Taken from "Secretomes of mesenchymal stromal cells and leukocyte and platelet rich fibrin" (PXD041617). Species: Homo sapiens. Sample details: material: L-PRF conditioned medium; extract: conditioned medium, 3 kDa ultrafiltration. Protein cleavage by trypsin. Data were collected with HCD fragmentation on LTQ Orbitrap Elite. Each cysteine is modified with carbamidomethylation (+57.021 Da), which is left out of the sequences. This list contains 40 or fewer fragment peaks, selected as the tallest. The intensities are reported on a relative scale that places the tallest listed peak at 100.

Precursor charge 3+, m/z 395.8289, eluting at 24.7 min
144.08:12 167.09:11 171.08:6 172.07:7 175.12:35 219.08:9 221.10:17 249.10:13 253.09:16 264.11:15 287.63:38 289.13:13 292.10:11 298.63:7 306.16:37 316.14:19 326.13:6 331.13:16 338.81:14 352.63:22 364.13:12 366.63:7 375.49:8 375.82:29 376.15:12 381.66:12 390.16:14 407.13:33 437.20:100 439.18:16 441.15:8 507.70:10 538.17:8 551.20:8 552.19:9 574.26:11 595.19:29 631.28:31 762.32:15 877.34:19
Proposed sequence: [+43.0058]-QHDMGHMMR, probability 0.75
Observed mass: 1184.465 Da
Assignments:
- 175.12: y1
- 306.16: y2
- 437.20: y3
- 574.26: y4
- 287.63: y4²⁺
- 631.28: y5
- 316.14: y5²⁺
- 762.32: y6
- 381.66: y6²⁺
- 877.34: y7
- 439.18: y7²⁺
- 507.70: y8²⁺
- 338.81: y8³⁺
- 172.07: b1
- 289.13: y2-NH3
- 292.10: b2-NH3
- 407.13: b3-NH3
- 538.17: b4-NH3
- 595.19: b5-NH3
- 366.63: b6-NH3²⁺
- 144.08: a1
- 390.16: parent-NH3³⁺
- 253.09: int. HD
- 326.13: int. MGH
- 441.15: int. HDMG